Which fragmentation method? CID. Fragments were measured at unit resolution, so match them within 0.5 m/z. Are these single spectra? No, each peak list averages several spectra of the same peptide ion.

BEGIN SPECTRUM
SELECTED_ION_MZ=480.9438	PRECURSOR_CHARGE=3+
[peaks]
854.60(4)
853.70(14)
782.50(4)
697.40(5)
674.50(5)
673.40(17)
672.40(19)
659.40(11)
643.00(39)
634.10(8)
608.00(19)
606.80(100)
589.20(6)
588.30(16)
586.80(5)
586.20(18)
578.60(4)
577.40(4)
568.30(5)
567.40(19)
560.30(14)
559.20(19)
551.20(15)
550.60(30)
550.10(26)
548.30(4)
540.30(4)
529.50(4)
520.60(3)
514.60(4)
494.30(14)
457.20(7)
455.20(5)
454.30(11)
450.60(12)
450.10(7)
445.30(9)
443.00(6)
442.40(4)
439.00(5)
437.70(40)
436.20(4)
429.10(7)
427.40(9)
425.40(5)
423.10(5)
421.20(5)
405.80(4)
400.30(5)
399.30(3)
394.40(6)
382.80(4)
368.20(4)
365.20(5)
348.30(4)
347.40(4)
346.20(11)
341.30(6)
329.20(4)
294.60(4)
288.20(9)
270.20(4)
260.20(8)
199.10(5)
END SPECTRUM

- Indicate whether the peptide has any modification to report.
  Negative.

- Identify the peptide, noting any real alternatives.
  GVIALLSQALENGR - 0.99

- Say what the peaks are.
  270.20	b3
329.20	y3-NH3
341.30	b4
346.20	y3
394.40	y7++
427.40	b9++
437.70	y8++
454.30	b5
457.20	y4-H2O
494.30	y9++
548.30	b11++
567.40	b6
568.30	b6 isotope
586.20	y11++
588.30	y5
589.20	y5 isotope
634.10	b13++ or y12-H2O++
643.00	y12++
659.40	y6
782.50	b8

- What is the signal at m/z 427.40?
  That's b9++ at m/z 427.40, in other words the first 9 residues (GVIALLSQA), charge 2+.